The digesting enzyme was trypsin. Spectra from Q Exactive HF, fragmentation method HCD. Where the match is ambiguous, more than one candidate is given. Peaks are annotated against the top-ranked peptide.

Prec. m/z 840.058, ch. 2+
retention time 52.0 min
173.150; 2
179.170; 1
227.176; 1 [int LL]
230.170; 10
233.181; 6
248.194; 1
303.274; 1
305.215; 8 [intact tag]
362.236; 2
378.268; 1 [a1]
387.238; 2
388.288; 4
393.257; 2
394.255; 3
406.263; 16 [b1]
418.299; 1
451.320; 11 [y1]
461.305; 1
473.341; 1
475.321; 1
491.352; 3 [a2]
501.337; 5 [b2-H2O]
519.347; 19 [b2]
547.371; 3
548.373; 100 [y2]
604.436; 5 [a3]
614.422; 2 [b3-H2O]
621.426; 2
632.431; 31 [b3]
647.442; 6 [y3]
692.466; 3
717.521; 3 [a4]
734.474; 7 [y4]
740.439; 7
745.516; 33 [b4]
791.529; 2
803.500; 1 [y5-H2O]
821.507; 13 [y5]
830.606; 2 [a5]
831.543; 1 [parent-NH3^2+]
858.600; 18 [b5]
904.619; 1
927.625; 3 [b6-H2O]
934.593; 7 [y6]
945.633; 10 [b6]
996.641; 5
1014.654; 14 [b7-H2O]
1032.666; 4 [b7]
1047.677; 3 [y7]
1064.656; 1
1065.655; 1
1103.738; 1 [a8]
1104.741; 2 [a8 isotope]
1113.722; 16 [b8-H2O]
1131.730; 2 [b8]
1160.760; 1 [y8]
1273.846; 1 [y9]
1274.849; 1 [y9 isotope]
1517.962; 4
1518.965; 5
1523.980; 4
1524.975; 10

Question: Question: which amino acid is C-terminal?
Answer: Lysine (K)

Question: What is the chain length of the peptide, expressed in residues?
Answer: Length: 10 residues.

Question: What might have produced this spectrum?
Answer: [+304.2071]-TLLLLSSVPK[+304.2071] - strong

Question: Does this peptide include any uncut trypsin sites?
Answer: There are none.

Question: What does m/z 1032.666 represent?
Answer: Identity of m/z 1032.666: b7 - the first 7 residues (TLLLLSS), charge 1+.

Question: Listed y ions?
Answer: y1, y2, y3, y4, y5, y6, y7, y8 and y9.